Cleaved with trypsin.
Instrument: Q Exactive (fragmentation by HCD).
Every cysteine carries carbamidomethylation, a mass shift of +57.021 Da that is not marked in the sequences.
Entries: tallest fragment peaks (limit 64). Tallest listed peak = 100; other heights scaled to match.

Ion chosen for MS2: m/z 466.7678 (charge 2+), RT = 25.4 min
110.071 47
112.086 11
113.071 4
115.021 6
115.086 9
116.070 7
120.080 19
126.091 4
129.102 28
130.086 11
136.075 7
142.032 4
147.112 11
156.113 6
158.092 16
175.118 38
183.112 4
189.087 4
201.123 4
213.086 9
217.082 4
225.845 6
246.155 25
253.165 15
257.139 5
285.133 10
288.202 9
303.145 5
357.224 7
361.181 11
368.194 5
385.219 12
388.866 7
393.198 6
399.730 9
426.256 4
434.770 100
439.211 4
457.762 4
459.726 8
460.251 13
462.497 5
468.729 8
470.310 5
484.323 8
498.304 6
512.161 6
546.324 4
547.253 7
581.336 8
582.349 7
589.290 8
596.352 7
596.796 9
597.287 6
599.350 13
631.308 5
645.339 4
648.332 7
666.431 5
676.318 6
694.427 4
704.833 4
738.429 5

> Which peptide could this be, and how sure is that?
LRDLM(+15.99)LR (0.95)

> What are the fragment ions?
175.118 -> y1; 288.202 -> y2; 385.219 -> b3; 498.304 -> b4; 645.339 -> b5; 158.092 -> y1-17; 484.323 -> y4-64; 599.350 -> y5-64; 253.165 -> b2-17; 368.194 -> b3-17; 581.336 -> b5-64; 694.427 -> b6-64; 357.224 -> a3; 470.310 -> a4; 434.770 -> precursor-64^2+; 457.762 -> precursor-18^2+; 112.086 -> Imm-R-17

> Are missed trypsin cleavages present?
Uncut after R2; total 1.

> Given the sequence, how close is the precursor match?
The calculated m/z comes out at 466.7709, for an error of -6.7 ppm.

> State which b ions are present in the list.
b3, b4 and b5.